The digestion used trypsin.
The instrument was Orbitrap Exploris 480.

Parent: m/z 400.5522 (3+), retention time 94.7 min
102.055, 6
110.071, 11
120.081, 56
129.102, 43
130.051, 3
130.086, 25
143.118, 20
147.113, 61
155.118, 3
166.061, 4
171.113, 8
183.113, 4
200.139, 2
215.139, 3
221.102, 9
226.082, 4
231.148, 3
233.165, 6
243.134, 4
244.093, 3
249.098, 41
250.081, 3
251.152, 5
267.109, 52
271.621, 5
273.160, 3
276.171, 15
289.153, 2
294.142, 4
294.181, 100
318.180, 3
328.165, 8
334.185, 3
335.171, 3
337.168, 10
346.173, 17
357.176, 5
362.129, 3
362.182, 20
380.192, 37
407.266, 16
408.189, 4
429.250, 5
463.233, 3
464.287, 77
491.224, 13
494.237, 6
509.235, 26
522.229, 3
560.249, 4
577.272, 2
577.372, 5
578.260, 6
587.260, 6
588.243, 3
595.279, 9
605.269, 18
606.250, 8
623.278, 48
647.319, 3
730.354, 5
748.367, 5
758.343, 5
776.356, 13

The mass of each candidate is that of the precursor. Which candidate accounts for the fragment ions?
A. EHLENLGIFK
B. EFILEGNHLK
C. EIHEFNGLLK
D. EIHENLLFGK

It is A, EHLENLGIFK.

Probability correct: 99%
Identified fragments:
102.055	a1
110.071	imm. H
120.081	imm. F
129.102	y1-H2O
130.086	y1-NH3
143.118	internal LG-CO
147.113	y1
171.113	internal LG
215.139	internal LE-CO
226.082	internal EN-H2O
243.134	internal LE
244.093	internal EN
249.098	b2-H2O
251.152	internal HL
267.109	b2
276.171	y2-H2O
294.181	y2
318.180	internal GIF
357.176	internal LEN
362.182	b3-H2O
380.192	b3
407.266	y3
464.287	y4
491.224	b4-H2O
494.237	internal HLEN
509.235	b4
577.372	y5
595.279	a5
605.269	b5-H2O
606.250	b5-NH3
623.278	b5
776.356	b7-NH3